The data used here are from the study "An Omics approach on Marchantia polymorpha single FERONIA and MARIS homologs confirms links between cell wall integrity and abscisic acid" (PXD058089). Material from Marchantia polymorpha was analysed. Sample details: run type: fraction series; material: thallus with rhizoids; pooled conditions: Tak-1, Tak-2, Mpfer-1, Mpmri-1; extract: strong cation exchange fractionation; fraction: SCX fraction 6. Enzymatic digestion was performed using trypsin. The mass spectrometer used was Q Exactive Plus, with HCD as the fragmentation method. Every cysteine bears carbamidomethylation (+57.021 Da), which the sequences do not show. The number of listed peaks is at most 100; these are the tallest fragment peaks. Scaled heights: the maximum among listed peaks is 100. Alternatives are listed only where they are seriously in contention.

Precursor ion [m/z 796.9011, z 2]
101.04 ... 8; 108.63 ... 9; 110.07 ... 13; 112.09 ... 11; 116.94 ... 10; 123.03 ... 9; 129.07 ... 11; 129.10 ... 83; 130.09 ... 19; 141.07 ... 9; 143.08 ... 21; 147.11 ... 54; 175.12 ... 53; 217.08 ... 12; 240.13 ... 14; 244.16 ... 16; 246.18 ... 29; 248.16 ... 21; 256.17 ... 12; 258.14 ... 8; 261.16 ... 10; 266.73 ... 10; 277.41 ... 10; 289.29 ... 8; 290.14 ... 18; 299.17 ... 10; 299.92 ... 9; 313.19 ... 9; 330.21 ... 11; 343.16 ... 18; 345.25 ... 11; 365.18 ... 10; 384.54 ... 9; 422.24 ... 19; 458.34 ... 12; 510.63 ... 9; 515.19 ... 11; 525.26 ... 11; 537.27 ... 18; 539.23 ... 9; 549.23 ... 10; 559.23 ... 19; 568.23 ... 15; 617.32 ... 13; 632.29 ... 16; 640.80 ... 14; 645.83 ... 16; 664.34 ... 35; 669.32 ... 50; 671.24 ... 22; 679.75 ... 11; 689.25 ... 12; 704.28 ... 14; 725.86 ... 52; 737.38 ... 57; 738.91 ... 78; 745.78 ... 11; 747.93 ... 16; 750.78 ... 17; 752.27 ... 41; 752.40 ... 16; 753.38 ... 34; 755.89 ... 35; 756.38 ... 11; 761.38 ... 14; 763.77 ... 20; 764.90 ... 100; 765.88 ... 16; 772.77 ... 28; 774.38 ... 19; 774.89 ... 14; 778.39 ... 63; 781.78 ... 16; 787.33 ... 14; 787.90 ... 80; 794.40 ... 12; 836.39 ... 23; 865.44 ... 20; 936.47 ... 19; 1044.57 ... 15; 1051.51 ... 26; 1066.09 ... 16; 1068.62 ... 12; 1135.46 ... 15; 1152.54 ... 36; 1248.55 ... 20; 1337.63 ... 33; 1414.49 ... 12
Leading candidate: AALGQTDAAKEDFQK - 99%
Mods: none
Elemental formula: C68H109N19O25
Intensity explained: 33%
Bond coverage: 12 of 14
Precursor neutral mass: 1591.788 Da
Order not shown by the fragments: K10-E11, F13-Q14
Fragment ions: y1-H2O 129.10 | y1-NH3 130.09 | b2 143.08 | y1 147.11 | b3 256.17 | y2-NH3 258.14 | int(LGQ) 299.17 | b4 313.19 | y3 422.24 | b6-NH3 525.26 | y4 537.27 | y11-NH3^2 632.29 | y11^2 640.80 | y12^2 669.32 | y13^2 725.86 | y14^2 761.38 | precursor-H2O^2 787.90 | y6 794.40 | y7 865.44 | y8 936.47 | y9 1051.51 | y10 1152.54 | y12 1337.63